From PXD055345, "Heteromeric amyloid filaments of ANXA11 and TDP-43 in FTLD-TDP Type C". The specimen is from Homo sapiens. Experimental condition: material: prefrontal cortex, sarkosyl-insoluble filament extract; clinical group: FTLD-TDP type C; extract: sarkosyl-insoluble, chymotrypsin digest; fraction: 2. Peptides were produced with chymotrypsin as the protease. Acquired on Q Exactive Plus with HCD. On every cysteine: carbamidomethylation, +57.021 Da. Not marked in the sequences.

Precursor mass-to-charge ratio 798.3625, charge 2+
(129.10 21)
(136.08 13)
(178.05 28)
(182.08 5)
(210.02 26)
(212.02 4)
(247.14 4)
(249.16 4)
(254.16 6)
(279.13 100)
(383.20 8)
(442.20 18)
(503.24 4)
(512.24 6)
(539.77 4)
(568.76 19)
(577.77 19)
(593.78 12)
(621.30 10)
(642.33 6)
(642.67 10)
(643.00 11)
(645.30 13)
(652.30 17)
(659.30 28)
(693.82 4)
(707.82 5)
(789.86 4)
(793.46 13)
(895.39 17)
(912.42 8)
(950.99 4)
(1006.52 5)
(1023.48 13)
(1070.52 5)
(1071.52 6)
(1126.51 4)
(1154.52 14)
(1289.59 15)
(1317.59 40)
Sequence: RPEPGDGGEKMYPY - secure, 99%
Mass error: +1.2 ppm; Explained intensity: 63%; Bond coverage: 8 of 13; Neutral mass: 1594.710 Da
Marked peaks: 279.13 y(2) | 1317.59 b(12) | 659.30 b(12)++ | 568.76 b(11)-H2O++ | 577.77 b(11)++ | 442.20 y(3) | 895.39 b(9) | 652.30 b(6) | 1289.59 a(12) | 1154.52 b(11) | 1023.48 b(10) | 136.08 imm. Y | 383.20 b(3) | 254.16 b(2) | 512.24 b(10)++ | 182.08 y(1) | 707.82 b(13)++ | 503.24 b(10)-H2O++